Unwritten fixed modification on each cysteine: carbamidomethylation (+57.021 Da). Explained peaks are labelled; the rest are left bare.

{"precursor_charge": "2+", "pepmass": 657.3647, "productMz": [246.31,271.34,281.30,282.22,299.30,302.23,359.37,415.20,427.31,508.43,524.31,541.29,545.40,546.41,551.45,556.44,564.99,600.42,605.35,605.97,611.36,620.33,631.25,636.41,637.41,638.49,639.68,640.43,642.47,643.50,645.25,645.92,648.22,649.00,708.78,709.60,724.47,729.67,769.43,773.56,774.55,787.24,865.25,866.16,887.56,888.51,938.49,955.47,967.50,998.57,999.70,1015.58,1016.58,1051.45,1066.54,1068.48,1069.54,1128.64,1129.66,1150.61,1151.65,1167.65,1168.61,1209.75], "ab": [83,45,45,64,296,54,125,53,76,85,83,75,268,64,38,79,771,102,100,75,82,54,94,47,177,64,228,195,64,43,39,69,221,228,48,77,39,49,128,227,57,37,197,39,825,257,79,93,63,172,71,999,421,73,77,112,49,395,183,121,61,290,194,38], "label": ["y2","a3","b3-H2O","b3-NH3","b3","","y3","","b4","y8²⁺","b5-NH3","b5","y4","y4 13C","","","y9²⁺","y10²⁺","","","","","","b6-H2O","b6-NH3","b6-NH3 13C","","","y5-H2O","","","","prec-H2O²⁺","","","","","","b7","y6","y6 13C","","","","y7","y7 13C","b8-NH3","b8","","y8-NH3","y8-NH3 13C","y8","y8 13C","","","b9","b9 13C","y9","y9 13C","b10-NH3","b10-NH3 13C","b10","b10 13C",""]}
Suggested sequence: NALQNLDWLVK (99%)
Mods: none
Elemental formula: C60H96N16O17
Theoretical neutral mass: 1312.7139 Da
Error: +0.7 ppm
Matched intensity: 78%
Cleavages seen: 9 of 10
Observed mass: 1312.715 Da

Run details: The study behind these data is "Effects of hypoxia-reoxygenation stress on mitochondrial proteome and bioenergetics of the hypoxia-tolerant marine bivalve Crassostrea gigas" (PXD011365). This sample is of Magallana gigas origin. Sample details: material: gill mitochondria; extract: phosphoprotein-enriched mitochondrial proteins. Digest: trypsin. Fragment masses are of low resolution, good to about 0.5 m/z.